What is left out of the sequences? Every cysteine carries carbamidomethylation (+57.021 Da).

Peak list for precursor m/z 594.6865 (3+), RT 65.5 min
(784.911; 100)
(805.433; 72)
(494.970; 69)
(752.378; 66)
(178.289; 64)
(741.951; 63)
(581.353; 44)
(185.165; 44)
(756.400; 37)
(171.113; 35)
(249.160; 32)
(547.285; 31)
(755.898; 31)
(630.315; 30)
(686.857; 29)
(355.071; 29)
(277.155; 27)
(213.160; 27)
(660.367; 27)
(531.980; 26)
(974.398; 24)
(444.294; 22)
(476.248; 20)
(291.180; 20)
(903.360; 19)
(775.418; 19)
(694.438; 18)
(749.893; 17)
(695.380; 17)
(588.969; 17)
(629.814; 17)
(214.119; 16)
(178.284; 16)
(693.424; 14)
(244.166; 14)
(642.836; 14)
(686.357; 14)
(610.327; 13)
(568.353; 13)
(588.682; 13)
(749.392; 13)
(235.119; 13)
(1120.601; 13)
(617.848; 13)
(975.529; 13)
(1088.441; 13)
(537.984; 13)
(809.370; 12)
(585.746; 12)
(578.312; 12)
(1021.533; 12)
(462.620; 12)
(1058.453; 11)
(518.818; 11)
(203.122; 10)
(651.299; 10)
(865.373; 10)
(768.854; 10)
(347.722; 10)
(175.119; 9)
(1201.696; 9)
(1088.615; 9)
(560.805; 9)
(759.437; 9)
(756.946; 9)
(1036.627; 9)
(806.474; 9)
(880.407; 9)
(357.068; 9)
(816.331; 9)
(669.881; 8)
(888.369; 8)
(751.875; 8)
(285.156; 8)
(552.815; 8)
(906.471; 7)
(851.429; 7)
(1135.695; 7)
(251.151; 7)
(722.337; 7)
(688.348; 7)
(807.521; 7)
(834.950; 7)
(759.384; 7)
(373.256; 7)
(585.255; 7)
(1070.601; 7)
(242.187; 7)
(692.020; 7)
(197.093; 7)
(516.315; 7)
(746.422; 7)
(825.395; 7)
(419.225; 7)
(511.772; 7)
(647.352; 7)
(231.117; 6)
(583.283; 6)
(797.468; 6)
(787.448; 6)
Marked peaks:
  171.113 b(2)
  175.119 y(1)
  291.180 y(5)²⁺
  347.722 y(6)²⁺
  373.256 y(3)
  444.294 y(4)
  494.970 y(14)³⁺
  518.818 y(10)²⁺
  537.984 y(15)³⁺
  568.353 y(11)²⁺
  581.353 y(5)
  588.682 precursor-H2O³⁺
  647.352 b(6)
  669.881 b(13)²⁺
  693.424 y(13)²⁺
  694.438 y(6)
  741.951 y(14)²⁺
  746.422 b(7)
  797.468 y(15)-H2O²⁺
  806.474 y(15)²⁺
  807.521 y(7)
  975.529 b(10)
  1036.627 y(10)
  1070.601 b(11)-H2O
  1088.615 b(11)
  1135.695 y(11)
  1201.696 b(12)
Rank 1: GIEPHLVGATILHAVVR
Confidence: secure, 99%
Other candidates: n/a
Modified residues: none
Elemental formula: C81H136N24O21
Mass error: +3.6 ppm
Backbone bonds with an ion: 11 of 16
Protein: Formamidopyrimidine-DNA glycosylase (mutM, P64148)
Precursor neutral mass: 1781.038 Da
Order not shown by the fragments: G1-I2, H5-L6, G8-T10
Likely also present: VKGLIEEMASAYEDPK [z=3] - y(2) 244.166, y(5) 651.299, y(6) 722.337, y(7) 809.370, y(8) 880.407

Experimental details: Sample species: Escherichia coli. Sample details: fraction: peptide SEC fraction 9. The peptides result from digestion with trypsin. The fragmentation method was HCD, and the measurements were made on Orbitrap Fusion Lumos.